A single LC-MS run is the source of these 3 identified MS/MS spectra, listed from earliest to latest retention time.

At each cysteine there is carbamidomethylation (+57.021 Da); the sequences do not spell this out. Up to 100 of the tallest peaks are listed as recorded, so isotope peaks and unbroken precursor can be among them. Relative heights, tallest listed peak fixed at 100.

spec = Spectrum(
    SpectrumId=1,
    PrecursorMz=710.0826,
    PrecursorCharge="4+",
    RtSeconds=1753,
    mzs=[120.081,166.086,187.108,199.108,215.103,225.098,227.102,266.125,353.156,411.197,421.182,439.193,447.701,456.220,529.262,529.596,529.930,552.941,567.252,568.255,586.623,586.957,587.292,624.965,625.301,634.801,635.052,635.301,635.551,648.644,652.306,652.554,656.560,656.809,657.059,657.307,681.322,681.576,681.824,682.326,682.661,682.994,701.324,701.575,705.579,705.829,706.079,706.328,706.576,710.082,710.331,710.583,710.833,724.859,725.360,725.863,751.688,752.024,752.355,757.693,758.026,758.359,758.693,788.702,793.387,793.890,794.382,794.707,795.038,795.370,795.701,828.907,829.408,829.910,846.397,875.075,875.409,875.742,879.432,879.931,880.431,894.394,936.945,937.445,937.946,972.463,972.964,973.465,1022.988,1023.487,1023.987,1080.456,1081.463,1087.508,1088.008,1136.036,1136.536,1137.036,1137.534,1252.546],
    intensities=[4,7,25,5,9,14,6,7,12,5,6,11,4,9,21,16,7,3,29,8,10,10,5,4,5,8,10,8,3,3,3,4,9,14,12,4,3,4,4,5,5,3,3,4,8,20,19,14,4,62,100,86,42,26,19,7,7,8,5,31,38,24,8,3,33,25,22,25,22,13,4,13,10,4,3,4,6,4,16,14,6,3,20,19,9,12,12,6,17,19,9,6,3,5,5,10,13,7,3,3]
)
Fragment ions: 166.086 = y1 +F | 724.859 = y13++ | 793.387 = y14++ +H | 529.262 = y14+++ | 828.907 = y15++ +A | 552.941 = y15+++ | 879.432 = y16++ +T | 586.623 = y16+++ | 936.945 = y17++ +D | 624.965 = y17+++ | 972.463 = y18++ +A | 648.644 = y18+++ | 1022.988 = y19++ +T | 682.326 = y19+++ | 1087.508 = y20++ +E | 1136.036 = y21++ +P | 757.693 = y21+++ | 634.801 = y23++++ +HQ | 875.075 = y24+++ +S | 656.560 = y24++++ | 681.322 = y25++++ +V | 215.103 = b2 +DV | 439.193 = b4 +SH | 567.252 = b5 +Q | 894.394 = b8 +PET | 447.701 = b8++ | 1080.456 = b10 +AD | 1252.546 = b12 +TA | 421.182 = b4-H2O | 187.108 = a2 | 411.197 = a4 | 705.579 = prec-H2O++++ | 705.829 = prec-NH3++++ | 710.082 = prec++++ | 199.108 = internal TP | 225.098 = internal SH | 227.102 = internal PE | 266.125 = internal HQ | 353.156 = internal SHQ | 120.081 = Imm-F | 529.596 = y14+++ iso1 | 529.930 = y14+++ iso2 | 568.255 = b5 iso1 | 586.957 = y16+++ iso1 | 587.292 = y16+++ iso2 | 625.301 = y17+++ iso1 | 635.052 = y23++++ iso1 | 635.301 = y23++++ iso2 | 635.551 = y23++++ iso3 | 656.809 = y24++++ iso1 | 657.059 = y24++++ iso2 | 657.307 = y24++++ iso3 | 681.576 = y25++++ iso1 | 681.824 = y25++++ iso2 | 682.661 = y19+++ iso1 | 682.994 = y19+++ iso2 | 706.079 = prec-NH3++++ iso1 | 706.328 = prec-NH3++++ iso2 | 706.576 = prec-NH3++++ iso3 | 710.331 = prec++++ iso1 | 710.583 = prec++++ iso2 | 710.833 = prec++++ iso3 | 725.360 = y13++ iso1 | 725.863 = y13++ iso2 | 758.026 = y21+++ iso1 | 758.359 = y21+++ iso2 | 758.693 = y21+++ iso3 | 793.890 = y14++ iso1 | 829.408 = y15++ iso1 | 829.910 = y15++ iso2 | 875.409 = y24+++ iso1 | 875.742 = y24+++ iso2 | 879.931 = y16++ iso1 | 880.431 = y16++ iso2 | 937.445 = y17++ iso1 | 937.946 = y17++ iso2 | 972.964 = y18++ iso1 | 973.465 = y18++ iso2 | 1023.487 = y19++ iso1 | 1023.987 = y19++ iso2 | 1081.463 = b10 iso1 | 1088.008 = y20++ iso1 | 1136.536 = y21++ iso1 | 1137.036 = y21++ iso2 | 1137.534 = y21++ iso3
Best match: DVSHQPETADTAHGVERETPREGTAF [very strong, 99%]
Order not fixed by the main ion series: G14-A25

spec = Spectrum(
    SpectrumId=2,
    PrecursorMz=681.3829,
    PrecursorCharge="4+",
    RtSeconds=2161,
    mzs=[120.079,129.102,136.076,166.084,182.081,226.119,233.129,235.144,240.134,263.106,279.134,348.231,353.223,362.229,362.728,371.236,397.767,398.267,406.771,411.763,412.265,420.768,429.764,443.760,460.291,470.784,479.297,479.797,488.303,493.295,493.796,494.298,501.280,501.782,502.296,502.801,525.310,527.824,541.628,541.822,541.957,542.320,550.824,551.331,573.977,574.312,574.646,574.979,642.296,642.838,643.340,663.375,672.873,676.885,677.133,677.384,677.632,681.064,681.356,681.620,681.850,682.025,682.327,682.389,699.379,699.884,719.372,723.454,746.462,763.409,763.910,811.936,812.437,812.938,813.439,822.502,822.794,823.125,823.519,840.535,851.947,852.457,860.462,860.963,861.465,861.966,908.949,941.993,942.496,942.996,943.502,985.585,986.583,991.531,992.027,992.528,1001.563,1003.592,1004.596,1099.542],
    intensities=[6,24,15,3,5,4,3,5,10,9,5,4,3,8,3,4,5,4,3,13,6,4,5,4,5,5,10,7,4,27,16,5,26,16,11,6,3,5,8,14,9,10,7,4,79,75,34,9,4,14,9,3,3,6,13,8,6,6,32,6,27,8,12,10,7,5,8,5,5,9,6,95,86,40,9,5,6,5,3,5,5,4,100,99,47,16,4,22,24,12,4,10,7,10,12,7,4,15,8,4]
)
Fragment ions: 182.081 = y1 +Y | 1001.563 = y8 | 501.280 = y8++ | 642.838 = y11++ +PGE | 699.379 = y12++ +L | 763.409 = y13++ +Q | 811.936 = y14++ +P | 541.628 = y14+++ | 860.462 = y15++ +P | 573.977 = y15+++ | 941.993 = y16++ +Y | 991.531 = y17++ +V | 371.236 = b6++ | 840.535 = b7 +V | 420.768 = b7++ | 1003.592 = b8 +Y | 502.296 = b8++ | 550.824 = b9++ +P | 663.375 = b11++ +PQ | 851.947 = y15-NH3++ | 240.134 = b2-H2O | 723.454 = b6-H2O | 362.229 = b6-H2O++ | 411.763 = b7-H2O++ | 985.585 = b8-H2O | 493.295 = b8-H2O++ | 541.822 = b9-H2O++ | 676.885 = prec-H2O++++ | 226.119 = internal PQ | 136.076 = Imm-Y | 362.728 = b6-H2O++ iso1 | 412.265 = b7-H2O++ iso1 | 493.796 = b8-H2O++ iso1 | 494.298 = b8-H2O++ iso2 | 501.782 = y8++ iso1 | 502.801 = b8++ iso1 | 541.957 = y14+++ iso1 | 542.320 = b9-H2O++ iso1 | 574.312 = y15+++ iso1 | 574.646 = y15+++ iso2 | 574.979 = y15+++ iso3 | 643.340 = y11++ iso1 | 677.133 = prec-H2O++++ iso1 | 677.384 = prec-H2O++++ iso2 | 677.632 = prec-H2O++++ iso3 | 699.884 = y12++ iso1 | 763.910 = y13++ iso1 | 812.437 = y14++ iso1 | 812.938 = y14++ iso2 | 813.439 = y14++ iso3 | 852.457 = y15-NH3++ iso1 | 860.963 = y15++ iso1 | 861.465 = y15++ iso2 | 861.966 = y15++ iso3 | 942.496 = y16++ iso1 | 942.996 = y16++ iso2 | 943.502 = y16++ iso3 | 986.583 = b8-H2O iso1 | 992.027 = y17++ iso1 | 992.528 = y17++ iso2 | 1004.596 = b8 iso1
Best match: EKKNKIVYPPQLPGEPRRPAEIY [strong, 90%]
Order not fixed by the main ion series: E1-I6, P13-E15, P16-I22

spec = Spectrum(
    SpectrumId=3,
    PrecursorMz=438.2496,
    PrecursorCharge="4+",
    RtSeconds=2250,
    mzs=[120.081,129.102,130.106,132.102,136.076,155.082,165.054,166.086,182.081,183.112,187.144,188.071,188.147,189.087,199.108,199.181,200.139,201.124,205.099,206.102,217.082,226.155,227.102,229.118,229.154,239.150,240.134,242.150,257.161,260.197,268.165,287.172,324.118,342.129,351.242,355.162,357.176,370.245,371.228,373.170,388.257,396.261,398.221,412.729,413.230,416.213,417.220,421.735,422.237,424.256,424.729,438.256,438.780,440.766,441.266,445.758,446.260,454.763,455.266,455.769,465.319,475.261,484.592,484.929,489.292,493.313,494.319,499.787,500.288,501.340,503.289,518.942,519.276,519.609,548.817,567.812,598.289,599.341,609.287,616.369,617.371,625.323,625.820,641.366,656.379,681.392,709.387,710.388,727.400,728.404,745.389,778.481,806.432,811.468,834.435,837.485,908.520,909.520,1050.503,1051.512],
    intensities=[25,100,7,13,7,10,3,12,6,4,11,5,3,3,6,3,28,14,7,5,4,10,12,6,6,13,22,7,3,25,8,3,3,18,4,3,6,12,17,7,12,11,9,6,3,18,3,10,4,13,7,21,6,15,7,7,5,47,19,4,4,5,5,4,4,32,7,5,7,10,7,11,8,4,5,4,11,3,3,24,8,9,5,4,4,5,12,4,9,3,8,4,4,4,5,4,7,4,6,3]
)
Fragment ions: 132.102 = y1 +L | 260.197 = y2 +K | 388.257 = y3 +Q | 501.340 = y4 +L | 616.369 = y5 +D | 421.735 = y7++ +PE | 200.139 = b2 +AK | 287.172 = b3 +S | 416.213 = b4 +E | 641.366 = b6 +PK | 398.221 = b8++ +PG | 908.520 = b9 +L | 454.763 = b9++ | 503.289 = b10++ +P | 567.812 = b11++ +E | 625.323 = b12++ +D | 370.245 = y3-H2O | 371.228 = y3-NH3 | 599.341 = y5-NH3 | 727.400 = y6-H2O | 412.729 = y7-H2O++ | 183.112 = b2-NH3 | 445.758 = b9-H2O++ | 268.165 = internal PGL | 324.118 = internal PED-H2O | 342.129 = internal PED | 357.176 = internal DLQ | 396.261 = internal KPGL | 493.313 = internal PKPGL | 609.287 = internal PGLPED | 413.230 = y7-H2O++ iso1 | 417.220 = b4 iso1 | 422.237 = y7++ iso1 | 446.260 = b9-H2O++ iso1 | 455.266 = b9++ iso1 | 455.769 = b9++ iso2 | 494.319 = internal PKPGL iso1 | 617.371 = y5 iso1 | 625.820 = b12++ iso1 | 728.404 = y6-H2O iso1 | 909.520 = b9 iso1
Best match: AKSEPKPGLPEDLQKL [very strong, 99%]
Order not fixed by the main ion series: A1-K2, P5-K6, P7-G8

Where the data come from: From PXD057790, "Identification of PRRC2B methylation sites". In terms of species, the sample is from Homo sapiens. Conditions of this sample: strain: HEK 293T; extract: chymotrypsin digest. The sample was digested using chymotrypsin. Note that the data were acquired on Q Exactive with HCD fragmentation.